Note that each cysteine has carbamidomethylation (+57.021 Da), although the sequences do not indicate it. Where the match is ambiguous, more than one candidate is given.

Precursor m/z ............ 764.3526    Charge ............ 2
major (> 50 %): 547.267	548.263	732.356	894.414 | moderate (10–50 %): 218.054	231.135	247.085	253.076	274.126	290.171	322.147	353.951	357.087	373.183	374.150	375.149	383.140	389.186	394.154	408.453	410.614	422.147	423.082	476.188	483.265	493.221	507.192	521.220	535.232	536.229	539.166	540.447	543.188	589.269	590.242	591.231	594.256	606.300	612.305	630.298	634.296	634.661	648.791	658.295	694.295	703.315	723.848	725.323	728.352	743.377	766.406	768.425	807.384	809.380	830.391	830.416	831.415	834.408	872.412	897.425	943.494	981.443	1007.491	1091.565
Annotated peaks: y2 at 322.147, b4 at 374.150, int GGCF at 422.147, y4-CH4SO at 483.265, a5 at 493.221, b5 at 521.220, y4 at 547.267, a6 at 606.300, y5-CH4SO at 630.298, b6 at 634.296, y10-H2O^2+ at 648.791, y5 at 694.295, b7-H2O at 703.315, precursor-CH4SO^2+ at 732.356, y6-CH4SO at 743.377, y6 at 807.384, y7-CH4SO at 830.416, b8 at 834.408, y7 at 894.414, y8-CH4SO at 943.494, b9 at 981.443, y8 at 1007.491
Likeliest peptide: VGGCFLSLM[Oxidation]PQM[Oxidation]R
P(correct): 99%
Chemical formula: C64H106N18O19S3 | Calculated monoisotopic mass: 1526.7044 Da | Precursor error: -9.0 ppm | Share of listed intensity explained: 51% | Precursor neutral mass: 1526.691 Da

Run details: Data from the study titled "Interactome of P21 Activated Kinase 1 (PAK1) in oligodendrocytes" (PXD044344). Species of origin: Rattus norvegicus. Conditions of this sample: material: primary oligodendrocyte culture cells; treatment: anti-PAK1 immunoprecipitation; time: 4 days in vitro; extract: PAK1 immunoprecipitate, in-gel trypsin digest. The peptides come from proteins digested with trypsin. Acquisition instrument: timsTOF Pro.